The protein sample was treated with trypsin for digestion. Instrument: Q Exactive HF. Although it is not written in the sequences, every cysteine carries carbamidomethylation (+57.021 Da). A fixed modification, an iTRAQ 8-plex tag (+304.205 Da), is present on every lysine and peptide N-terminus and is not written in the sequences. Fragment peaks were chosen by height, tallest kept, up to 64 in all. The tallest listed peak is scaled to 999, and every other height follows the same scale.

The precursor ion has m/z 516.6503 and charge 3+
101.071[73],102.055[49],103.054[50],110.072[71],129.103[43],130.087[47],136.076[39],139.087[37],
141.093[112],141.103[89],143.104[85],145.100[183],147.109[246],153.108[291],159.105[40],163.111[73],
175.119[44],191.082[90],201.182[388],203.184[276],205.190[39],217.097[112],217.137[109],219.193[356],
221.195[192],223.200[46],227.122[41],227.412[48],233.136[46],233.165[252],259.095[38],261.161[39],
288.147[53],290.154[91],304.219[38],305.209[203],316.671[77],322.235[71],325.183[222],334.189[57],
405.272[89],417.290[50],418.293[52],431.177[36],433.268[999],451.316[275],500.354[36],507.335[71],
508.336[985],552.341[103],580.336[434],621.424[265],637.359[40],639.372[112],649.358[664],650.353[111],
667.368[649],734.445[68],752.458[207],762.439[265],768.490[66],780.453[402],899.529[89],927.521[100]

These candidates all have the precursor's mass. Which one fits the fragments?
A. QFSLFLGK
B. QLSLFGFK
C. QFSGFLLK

A
Match counts for b and y ions: 9 for A, 2 for B and 4 for C.

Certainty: confident
Ions assigned: b1 433.268; y2 508.336; b3-H2O 649.358; b3 667.368; b2 580.336; b4 780.453; y1 451.316; y3 621.424; b4-H2O 762.439; internal-LF-CO 233.165; a4 752.458; tag ion 305.209; a3 639.372; a2 552.341; b5 927.521; a5 899.529; a1 405.272; Q immonium 101.071; y4 768.490; internal-LF 261.161